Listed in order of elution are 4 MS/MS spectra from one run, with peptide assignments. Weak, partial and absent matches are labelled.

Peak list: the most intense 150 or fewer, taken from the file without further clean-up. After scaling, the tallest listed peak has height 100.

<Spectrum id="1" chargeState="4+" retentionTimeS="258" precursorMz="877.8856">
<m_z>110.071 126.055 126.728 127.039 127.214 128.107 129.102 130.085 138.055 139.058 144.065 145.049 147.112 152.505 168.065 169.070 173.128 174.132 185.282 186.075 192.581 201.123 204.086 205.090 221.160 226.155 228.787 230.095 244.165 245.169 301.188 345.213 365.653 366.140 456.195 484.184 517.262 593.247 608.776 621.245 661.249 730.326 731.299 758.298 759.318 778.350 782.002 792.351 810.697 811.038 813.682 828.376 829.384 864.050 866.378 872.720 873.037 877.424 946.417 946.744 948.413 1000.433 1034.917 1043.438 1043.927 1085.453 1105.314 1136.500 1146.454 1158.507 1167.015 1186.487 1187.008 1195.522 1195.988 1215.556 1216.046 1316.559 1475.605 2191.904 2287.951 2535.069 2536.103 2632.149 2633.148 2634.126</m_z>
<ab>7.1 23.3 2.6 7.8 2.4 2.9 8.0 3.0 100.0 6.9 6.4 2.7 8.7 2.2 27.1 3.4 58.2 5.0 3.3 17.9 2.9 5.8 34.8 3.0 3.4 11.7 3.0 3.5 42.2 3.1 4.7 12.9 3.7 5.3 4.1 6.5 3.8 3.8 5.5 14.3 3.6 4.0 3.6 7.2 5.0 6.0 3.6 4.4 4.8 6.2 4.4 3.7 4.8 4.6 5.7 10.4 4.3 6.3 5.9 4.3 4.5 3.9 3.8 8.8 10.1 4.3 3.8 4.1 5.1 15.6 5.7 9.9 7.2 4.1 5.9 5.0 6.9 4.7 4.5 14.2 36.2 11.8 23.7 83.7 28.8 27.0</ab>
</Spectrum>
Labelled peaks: nothing assigned
Matches: unidentified
Measured neutral mass: 3507.513 Da

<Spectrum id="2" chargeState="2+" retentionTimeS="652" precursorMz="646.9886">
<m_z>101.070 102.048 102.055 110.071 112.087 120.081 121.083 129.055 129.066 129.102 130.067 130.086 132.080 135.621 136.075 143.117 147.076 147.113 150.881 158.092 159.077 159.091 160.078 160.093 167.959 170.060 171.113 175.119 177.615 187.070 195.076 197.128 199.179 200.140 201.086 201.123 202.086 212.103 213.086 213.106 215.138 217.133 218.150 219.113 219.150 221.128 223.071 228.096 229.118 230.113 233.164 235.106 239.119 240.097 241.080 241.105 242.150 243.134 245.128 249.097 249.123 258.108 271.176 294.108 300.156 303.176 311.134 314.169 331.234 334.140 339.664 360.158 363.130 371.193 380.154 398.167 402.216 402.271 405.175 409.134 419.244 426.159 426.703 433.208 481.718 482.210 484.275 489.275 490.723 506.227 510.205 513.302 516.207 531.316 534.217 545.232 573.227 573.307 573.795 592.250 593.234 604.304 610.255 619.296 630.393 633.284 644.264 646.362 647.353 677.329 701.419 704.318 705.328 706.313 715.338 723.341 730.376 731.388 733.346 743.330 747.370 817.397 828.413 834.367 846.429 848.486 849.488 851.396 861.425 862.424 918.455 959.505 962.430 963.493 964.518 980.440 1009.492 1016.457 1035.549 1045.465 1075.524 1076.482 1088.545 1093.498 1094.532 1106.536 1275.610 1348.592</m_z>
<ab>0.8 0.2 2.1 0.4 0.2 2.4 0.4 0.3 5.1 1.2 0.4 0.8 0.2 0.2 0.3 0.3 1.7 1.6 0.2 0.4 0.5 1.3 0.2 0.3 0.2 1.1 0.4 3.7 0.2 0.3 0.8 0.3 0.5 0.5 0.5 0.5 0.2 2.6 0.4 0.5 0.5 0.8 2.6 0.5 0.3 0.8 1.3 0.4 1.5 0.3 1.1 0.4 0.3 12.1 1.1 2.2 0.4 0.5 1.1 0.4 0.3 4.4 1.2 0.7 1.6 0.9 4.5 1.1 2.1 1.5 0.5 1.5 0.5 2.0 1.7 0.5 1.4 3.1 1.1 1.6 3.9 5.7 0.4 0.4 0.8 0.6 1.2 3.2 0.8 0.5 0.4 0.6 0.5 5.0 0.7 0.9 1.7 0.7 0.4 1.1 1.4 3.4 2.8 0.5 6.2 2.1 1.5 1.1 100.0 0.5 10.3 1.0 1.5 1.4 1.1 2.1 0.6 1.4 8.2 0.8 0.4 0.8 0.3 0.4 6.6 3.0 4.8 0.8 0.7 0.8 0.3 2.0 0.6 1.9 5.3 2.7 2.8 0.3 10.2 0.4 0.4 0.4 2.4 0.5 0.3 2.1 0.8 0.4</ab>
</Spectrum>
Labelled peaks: nothing assigned
Matches: no confident match
Measured neutral mass: 1291.963 Da
Part of the spectrum fits: QHTENIQELLEDTNVR, 3+, precursor 646.99. Ions: y1 175.119, y4 489.275, y5 604.304, b5 610.255, b6 723.341, y6 733.346, y7 846.429, b7 851.396, b8 980.440

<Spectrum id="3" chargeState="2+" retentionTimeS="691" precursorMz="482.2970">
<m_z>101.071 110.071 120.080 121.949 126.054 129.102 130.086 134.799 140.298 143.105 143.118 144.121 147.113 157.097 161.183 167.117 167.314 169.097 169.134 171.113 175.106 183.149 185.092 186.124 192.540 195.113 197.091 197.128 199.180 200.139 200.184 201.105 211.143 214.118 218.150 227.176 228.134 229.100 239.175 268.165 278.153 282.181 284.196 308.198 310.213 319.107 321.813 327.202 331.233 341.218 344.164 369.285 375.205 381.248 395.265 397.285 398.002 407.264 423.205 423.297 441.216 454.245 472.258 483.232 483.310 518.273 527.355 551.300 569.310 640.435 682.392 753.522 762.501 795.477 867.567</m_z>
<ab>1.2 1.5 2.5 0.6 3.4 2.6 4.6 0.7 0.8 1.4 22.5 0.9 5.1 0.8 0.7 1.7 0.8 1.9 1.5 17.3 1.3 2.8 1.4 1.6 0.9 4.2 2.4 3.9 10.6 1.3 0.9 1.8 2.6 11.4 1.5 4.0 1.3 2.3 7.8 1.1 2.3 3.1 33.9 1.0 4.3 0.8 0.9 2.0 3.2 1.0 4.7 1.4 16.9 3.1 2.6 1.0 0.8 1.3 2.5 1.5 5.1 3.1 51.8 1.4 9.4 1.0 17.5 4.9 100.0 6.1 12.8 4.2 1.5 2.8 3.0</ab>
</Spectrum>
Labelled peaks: nothing assigned
Matches: no peptide assigned
Measured neutral mass: 962.579 Da

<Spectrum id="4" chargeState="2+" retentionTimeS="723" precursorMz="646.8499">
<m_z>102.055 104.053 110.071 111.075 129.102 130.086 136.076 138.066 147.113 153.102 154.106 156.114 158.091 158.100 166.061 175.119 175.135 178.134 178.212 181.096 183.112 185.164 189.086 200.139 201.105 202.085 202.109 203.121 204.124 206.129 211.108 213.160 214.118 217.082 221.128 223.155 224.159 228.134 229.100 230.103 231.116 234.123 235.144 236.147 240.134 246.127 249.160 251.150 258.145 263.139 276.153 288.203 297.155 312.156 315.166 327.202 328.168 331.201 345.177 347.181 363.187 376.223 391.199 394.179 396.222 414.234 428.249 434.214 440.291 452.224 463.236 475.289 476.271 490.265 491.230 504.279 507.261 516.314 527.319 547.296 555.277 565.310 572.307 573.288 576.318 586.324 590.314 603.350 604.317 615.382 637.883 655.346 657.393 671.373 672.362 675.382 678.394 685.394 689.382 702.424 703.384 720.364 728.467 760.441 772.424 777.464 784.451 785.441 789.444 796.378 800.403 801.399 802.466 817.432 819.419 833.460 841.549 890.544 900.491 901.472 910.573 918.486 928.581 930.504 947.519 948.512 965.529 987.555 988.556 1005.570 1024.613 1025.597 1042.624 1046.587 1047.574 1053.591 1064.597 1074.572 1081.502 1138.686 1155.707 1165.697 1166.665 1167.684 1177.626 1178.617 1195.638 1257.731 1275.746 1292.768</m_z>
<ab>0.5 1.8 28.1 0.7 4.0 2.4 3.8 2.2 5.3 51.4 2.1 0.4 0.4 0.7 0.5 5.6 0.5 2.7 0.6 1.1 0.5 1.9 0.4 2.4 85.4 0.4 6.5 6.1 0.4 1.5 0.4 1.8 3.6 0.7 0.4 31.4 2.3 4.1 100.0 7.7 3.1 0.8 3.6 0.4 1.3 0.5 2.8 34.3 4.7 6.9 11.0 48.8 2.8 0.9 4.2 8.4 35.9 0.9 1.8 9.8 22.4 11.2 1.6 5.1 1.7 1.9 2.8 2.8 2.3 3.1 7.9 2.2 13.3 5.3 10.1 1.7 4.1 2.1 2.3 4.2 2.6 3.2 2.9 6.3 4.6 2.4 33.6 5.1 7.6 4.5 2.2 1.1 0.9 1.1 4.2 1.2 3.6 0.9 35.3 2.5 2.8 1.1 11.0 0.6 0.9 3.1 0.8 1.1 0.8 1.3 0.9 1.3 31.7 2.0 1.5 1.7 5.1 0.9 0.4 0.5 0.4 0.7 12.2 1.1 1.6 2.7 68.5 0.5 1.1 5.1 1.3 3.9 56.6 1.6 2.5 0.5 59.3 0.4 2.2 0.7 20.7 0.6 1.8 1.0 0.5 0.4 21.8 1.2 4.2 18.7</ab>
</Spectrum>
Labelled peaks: nothing assigned
Matches: unknown
Measured neutral mass: 1291.685 Da

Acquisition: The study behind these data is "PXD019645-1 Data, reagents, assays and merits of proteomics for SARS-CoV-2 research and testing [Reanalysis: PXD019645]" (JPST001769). Cell line proteomes, likely fractionated for deep coverage and in part stable isotope labelled; LC-MS/MS on Orbitrap Fusion Lumos; reprocessed with MaxQuant. The digest was prepared with trypsin. Which instrument? Orbitrap Fusion Lumos.